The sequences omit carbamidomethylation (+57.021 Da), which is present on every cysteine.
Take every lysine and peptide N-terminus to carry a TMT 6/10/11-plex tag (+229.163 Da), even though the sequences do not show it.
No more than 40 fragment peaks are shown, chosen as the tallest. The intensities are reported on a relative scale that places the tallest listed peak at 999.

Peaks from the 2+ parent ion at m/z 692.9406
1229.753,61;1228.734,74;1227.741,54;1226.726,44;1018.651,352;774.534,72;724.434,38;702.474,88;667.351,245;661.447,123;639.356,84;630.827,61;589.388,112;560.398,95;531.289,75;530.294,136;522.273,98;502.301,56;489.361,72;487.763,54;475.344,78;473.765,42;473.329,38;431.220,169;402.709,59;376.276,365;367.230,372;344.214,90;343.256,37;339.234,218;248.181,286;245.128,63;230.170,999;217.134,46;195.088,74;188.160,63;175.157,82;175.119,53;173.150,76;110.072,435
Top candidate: HPFLTALK
Conf.: 99%
Modified residues: only the fixed ones
Formula: C61[13C]8H111N13[15N]2O14
Intensity explained: 58%
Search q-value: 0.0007
Observed mass: 1383.867 Da
Fragment matches:
1229.753,61 (none);1228.734,74 (none);1227.741,54 (none);1226.726,44 (none);1018.651,352 (y7);774.534,72 (y5);724.434,38 (b4);702.474,88 (none);667.351,245 (none);661.447,123 (y4);639.356,84 (none);630.827,61 (none);589.388,112 (none);560.398,95 (y3);531.289,75 (none);530.294,136 (internal-PFLTA);522.273,98 (none);502.301,56 (none);489.361,72 (y2);487.763,54 (none);475.344,78 (none);473.765,42 (none);473.329,38 (none);431.220,169 (none);402.709,59 (none);376.276,365 (y1);367.230,372 (b1);344.214,90 (none);343.256,37 (none);339.234,218 (a1);248.181,286 (none);245.128,63 (none);230.170,999 (tag ion);217.134,46 (none);195.088,74 (none);188.160,63 (none);175.157,82 (none);175.119,53 (none);173.150,76 (none);110.072,435 (imm(H))

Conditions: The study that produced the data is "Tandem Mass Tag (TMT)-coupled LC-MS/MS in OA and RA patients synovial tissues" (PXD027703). Sample from Homo sapiens. Experimental condition: run type: fraction series; material: synovial tissue; mixed groups: rheumatoid arthritis pools and osteoarthritis pools; extract: high pH reversed-phase peptide fraction. The protein sample was treated with trypsin for digestion. Instrument used: Q Exactive. Fragmentation used: HCD.